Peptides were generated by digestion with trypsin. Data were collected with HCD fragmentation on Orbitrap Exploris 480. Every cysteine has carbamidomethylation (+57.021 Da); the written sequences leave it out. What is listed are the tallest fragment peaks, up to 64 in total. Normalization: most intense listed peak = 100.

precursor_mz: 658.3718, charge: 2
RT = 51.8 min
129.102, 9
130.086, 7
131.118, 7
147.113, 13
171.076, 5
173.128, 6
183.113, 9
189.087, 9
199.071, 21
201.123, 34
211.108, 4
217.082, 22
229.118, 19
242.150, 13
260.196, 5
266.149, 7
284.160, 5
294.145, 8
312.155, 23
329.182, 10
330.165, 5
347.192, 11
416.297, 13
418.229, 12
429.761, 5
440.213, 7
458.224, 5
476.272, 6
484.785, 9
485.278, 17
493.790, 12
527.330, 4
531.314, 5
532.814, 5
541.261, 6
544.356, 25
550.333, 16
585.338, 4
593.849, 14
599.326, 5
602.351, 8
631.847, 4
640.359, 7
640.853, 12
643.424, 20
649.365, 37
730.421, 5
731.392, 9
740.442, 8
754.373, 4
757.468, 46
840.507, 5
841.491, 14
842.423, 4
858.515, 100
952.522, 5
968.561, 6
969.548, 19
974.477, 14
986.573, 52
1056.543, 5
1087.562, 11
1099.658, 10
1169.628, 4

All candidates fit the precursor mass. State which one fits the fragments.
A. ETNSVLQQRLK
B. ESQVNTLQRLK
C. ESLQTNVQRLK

Choice C, ESLQTNVQRLK. In terms of matched b and y ions, the counts are 7 for A, 10 for B and 18 for C.

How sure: very high, 99%
Assignments: 129.102 y1-H2O; 130.086 y1-NH3; 147.113 y1; 173.128 internal-SL-CO; 183.113 internal-SL-H2O; 189.087 a2; 199.071 b2-H2O; 201.123 internal-SL; 217.082 b2; 242.150 internal-LQ; 260.196 y2; 312.155 b3-H2O; 329.182 internal-SLQ; 330.165 b3; 416.297 y3; 429.761 y7(2+); 440.213 b4-H2O; 458.224 b4; 484.785 y8-H2O(2+); 485.278 y8-NH3(2+); 493.790 y8(2+); 527.330 y4-NH3; 541.261 b5-H2O; 544.356 y4; 550.333 y9(2+); 585.338 y10-NH3(2+); 593.849 y10(2+); 643.424 y5; 649.365 p-H2O(2+); 740.442 y6-NH3; 754.373 b7-H2O; 757.468 y6; 840.507 y7-H2O; 841.491 y7-NH3; 858.515 y7; 968.561 y8-H2O; 969.548 y8-NH3; 986.573 y8; 1056.543 b9; 1099.658 y9; 1169.628 b10